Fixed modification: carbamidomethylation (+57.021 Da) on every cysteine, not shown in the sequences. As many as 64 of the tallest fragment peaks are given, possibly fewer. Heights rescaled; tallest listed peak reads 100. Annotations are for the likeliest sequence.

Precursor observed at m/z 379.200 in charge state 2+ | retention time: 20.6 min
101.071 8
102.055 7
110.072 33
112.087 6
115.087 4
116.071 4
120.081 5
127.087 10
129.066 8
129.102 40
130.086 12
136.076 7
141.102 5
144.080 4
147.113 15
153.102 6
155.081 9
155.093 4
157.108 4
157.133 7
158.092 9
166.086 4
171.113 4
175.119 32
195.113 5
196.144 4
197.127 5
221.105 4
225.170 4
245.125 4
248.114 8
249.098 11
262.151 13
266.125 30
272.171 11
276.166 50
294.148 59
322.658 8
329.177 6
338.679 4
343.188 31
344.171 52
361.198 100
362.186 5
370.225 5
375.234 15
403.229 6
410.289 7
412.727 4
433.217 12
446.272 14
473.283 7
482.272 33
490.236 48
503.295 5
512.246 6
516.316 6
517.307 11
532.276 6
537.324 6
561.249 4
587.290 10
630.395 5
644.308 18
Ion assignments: {"112.087": "imm R-NH3", "153.102": "b2-H2O", "157.108": "y1-H2O", "158.092": "y1-NH3", "171.113": "b2", "175.119": "y1", "245.125": "y2-NH3", "262.151": "y2", "294.148": "y7^2", "322.658": "y8^2", "433.217": "y5", "490.236": "y6", "587.290": "y7", "644.308": "y8"}
Proposed peptides:
  LGPGGGGSR (confidence 99%)
Modified residues: none | Explained intensity: 26% | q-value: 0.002 | Protein match: Transmembrane protein 11, mitochondrial (Tmem11, Q8BK08) | Species: Mus musculus | Precursor neutral mass: 756.385 Da

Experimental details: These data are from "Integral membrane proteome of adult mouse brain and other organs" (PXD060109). The analysed material came from Mus musculus. Proteins were digested with trypsin.